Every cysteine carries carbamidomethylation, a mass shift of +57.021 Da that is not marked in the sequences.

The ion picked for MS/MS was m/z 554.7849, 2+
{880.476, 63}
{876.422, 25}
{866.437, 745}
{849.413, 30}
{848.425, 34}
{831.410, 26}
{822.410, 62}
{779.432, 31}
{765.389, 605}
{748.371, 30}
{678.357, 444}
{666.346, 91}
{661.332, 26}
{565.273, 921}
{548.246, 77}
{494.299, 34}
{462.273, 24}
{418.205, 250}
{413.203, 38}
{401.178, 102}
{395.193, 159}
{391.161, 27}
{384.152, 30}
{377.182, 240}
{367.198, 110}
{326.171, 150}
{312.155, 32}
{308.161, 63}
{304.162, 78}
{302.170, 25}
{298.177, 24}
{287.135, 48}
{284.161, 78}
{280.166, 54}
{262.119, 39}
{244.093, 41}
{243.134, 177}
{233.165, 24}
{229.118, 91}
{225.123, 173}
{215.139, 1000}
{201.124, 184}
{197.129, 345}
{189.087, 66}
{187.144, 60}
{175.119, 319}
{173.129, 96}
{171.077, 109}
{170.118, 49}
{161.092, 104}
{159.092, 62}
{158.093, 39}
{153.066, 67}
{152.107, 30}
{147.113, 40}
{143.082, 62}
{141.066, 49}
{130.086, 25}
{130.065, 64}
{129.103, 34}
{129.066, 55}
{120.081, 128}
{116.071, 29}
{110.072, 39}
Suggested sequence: ELTSLFNER
Reliability: very high, 99%
Modifications: none
Elemental formula: C48H77N13O17
Monoisotopic mass: 1107.5560 Da
Mass error: -0.7 ppm
Bonds covered: 7 of 8
Observed mass: 1107.555 Da
Ion assignments: 120.081 = F immonium, 158.093 = y1-17, 161.092 = TS-28 internal, 171.077 = TS-18 internal, 173.129 = SL-28 internal, 175.119 = y1, 189.087 = TS internal, 201.124 = SL internal, 215.139 = a2, 225.123 = b2-18, 243.134 = b2, 244.093 = NE internal, 262.119 = FN internal, 284.161 = LTS-18 internal, 287.135 = y2-17, 302.170 = LTS internal, 304.162 = y2, 326.171 = b3-18, 391.161 = FNE internal, 401.178 = y3-17, 413.203 = b4-18, 418.205 = y3, 548.246 = y4-17, 565.273 = y4, 661.332 = y5-17, 678.357 = y5, 765.389 = y6, 848.425 = y7-18, 849.413 = y7-17, 866.437 = y7

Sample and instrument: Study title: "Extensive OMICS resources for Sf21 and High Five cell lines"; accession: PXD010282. Organisms in this study: Spodoptera frugiperda and Trichoplusia ni. Sample details: strain: Sf21; material: cells; extract: tryptic peptides, high pH reversed-phase prefractionated; method: MaxQuant Andromeda peak list, HCD FTMS. The digest was prepared with trypsin. Peaks come from MaxQuant's processed lists, in which most multiply charged fragments are given as 1+.